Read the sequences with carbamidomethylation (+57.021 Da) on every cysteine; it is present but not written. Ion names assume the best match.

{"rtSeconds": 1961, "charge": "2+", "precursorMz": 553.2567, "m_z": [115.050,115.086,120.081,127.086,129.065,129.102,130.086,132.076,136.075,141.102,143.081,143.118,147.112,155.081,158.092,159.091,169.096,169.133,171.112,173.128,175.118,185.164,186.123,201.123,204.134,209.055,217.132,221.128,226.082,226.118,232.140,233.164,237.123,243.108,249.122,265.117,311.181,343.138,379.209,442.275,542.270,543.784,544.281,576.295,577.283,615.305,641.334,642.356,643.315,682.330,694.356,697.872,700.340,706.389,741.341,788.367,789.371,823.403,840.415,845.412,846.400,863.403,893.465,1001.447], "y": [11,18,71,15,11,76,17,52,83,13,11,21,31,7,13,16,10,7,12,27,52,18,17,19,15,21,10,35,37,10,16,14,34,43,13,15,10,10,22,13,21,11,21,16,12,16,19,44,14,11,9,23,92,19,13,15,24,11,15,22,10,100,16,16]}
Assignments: 175.118 -> y1; 232.140 -> y2; 379.209 -> y3; 542.270 -> y4; 643.315 -> y5; 700.340 -> y6; 863.403 -> y7; 243.108 -> b2; 158.092 -> y1-NH3; 682.330 -> y6-H2O; 226.082 -> b2-NH3; 120.081 -> immonium F; 136.075 -> immonium Y
Candidate peptides:
#1 NQYGTYFGR 0.99
Modifications: none | Molecular formula: C50H68N14O15 | Monoisotopic mass: 1104.4989 Da | Mass error: -0.0 ppm | Intensity explained: 38% | Cleavages seen: 7 of 8 | Precursor neutral mass: 1104.499 Da | Order not shown by the fragments: N1-Q2

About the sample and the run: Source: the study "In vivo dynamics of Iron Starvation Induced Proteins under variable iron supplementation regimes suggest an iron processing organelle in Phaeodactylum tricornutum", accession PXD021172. The sample originates from Phaeodactylum tricornutum. Proteins were digested with trypsin. These spectra were measured on Q Exactive Plus.